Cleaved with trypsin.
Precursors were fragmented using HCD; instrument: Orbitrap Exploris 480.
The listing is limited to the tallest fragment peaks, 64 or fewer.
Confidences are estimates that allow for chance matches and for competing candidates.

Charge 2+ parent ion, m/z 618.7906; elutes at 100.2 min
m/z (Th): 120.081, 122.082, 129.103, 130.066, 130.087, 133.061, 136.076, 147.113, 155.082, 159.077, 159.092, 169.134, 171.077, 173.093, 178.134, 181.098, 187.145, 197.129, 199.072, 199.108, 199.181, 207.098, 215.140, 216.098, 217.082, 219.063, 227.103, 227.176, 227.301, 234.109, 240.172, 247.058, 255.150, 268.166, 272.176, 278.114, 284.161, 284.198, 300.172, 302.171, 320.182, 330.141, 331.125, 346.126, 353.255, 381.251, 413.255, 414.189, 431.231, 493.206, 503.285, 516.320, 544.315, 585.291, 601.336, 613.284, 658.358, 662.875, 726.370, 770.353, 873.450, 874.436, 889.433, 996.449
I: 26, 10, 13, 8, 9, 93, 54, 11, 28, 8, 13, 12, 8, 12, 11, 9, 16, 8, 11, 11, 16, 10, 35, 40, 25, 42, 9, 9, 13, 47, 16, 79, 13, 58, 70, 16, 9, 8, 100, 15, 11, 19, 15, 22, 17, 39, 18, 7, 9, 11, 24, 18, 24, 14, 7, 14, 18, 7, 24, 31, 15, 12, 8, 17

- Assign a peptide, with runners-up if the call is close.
  1) C(mmts)PVPGILYNTN (firm, 99%)

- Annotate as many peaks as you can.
  133.061	y1
136.076	imm. Y
216.098	y2-H2O
217.082	y2-NH3
219.063	a2
234.109	y2
247.058	b2
268.166	int PGI
284.198	int GIL
330.141	y3-H2O
331.125	y3-NH3
346.126	b3
381.251	int PGIL
493.206	y4-H2O
544.315	int PGILY
585.291	a6
613.284	b6
658.358	int PGILYN
726.370	b7
873.450	y8-H2O
874.436	y8-NH3
889.433	b8